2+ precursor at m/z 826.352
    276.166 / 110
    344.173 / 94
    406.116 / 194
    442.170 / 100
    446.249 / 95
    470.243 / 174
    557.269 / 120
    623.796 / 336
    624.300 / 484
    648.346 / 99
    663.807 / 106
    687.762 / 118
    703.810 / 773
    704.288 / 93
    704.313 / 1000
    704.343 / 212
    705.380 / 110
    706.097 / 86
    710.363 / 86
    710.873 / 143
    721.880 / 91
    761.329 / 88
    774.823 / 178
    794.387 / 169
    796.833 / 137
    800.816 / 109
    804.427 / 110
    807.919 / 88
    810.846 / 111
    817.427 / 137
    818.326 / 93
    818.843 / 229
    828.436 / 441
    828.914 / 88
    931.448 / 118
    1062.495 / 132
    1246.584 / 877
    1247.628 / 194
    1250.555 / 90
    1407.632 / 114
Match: NMC[+57.0215]PSMNLFSHGTR (almost certain, 99%)
Chemical formula: C67H106N22O21S3; Explained intensity: 57%; Backbone bonds with an ion: 9 of 13; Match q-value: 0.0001; Peptide ends: one end was not made by the enzyme
Fragment matches: y2 276.166; b3 406.116; y4 470.243; y5 557.269; y11++ 623.796; y11++ isotope 624.300; y12++ 703.810; y12++ isotope 704.313; y6 704.343; y7 817.427; y8 931.448; y9 1062.495; y11 1246.584

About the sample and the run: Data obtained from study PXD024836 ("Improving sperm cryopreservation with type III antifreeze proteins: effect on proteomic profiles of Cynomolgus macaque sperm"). Experimental condition: organism: Macaca fascicularis; material: sperm. The sample was digested using trypsin. Spectra from timsTOF Pro.